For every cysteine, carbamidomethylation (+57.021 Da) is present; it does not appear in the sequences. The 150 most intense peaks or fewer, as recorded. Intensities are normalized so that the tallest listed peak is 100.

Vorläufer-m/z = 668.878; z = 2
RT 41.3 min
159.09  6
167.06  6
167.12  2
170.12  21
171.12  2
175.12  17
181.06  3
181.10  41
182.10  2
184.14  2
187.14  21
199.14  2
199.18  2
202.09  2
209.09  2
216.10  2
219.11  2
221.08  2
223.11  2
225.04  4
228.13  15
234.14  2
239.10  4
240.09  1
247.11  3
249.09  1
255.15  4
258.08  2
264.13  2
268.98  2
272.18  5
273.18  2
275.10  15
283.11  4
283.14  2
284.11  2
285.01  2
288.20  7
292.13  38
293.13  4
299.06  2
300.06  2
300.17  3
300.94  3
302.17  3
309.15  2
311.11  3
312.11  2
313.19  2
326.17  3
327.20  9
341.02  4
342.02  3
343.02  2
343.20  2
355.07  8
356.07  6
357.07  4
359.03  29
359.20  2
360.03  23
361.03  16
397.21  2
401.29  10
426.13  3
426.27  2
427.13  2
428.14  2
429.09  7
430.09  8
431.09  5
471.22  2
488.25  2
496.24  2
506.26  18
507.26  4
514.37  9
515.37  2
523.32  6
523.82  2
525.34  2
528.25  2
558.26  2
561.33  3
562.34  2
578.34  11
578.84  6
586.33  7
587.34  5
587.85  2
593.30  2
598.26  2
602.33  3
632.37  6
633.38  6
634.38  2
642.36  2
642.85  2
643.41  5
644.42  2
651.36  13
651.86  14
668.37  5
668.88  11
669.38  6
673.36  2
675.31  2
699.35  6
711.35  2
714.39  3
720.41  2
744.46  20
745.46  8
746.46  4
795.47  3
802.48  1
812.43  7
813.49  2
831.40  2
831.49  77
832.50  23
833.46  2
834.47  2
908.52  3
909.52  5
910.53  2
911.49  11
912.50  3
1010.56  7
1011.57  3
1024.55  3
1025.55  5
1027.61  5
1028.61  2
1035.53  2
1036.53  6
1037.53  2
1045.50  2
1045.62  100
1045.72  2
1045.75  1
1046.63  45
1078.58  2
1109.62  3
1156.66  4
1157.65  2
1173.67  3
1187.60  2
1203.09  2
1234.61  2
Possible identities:
  YQK(+86.04)STELLIR 90%
Modified residues: hydroxyisobutyrylation on K3 | Chemical formula: C60H101N15O19 | Theoretical neutral mass: 1335.7398 Da | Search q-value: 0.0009 | Neutral mass: 1335.741 Da | Stretches of unproven order: none
Fragment matches: 1045.62 is y8 | 831.49 is y7 | 1046.63 is y8 13C | 292.13 is b2 | 832.50 is y7 13C | 744.46 is y6 | 506.26 is b3 | 175.12 is y1 | 275.10 is b2-NH3 | 578.34 is y9-H2O++ | 668.88 is precursor++ | 401.29 is y3 | 514.37 is y4 | 745.46 is y6 13C | 288.20 is y2 | 578.84 is y9-H2O++ 13C | 669.38 is precursor++ 13C | 523.32 is y8++ | 1027.61 is y8-H2O | 587.34 is y9++ | 643.41 is y5 | 1156.66 is y9-NH3 | 293.13 is b2 13C | 746.46 is y6 13C2 | 507.26 is b3 13C | 302.17 is internal-K(+86.04)S | 488.25 is b3-H2O | 523.82 is y8++ 13C | 1028.61 is y8-H2O 13C | 644.42 is y5 13C | 515.37 is y4 13C | 264.13 is a2 | 587.85 is y9++ 13C | 343.20 is internal-QK(+86.04) | 813.49 is y7-H2O | 593.30 is b4 | 1157.65 is y9-NH3 13C

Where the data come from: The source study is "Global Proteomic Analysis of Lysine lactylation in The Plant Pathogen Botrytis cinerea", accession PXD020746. Conditions of this sample: organism: Botrytis cinerea; strain: B05.10; material: mycelium; genotype: wild type; medium: YEPD; extract: anti-lactyllysine enriched tryptic peptides. Digestion: trypsin. MS2 spectra: HCD, acquired on Q Exactive HF.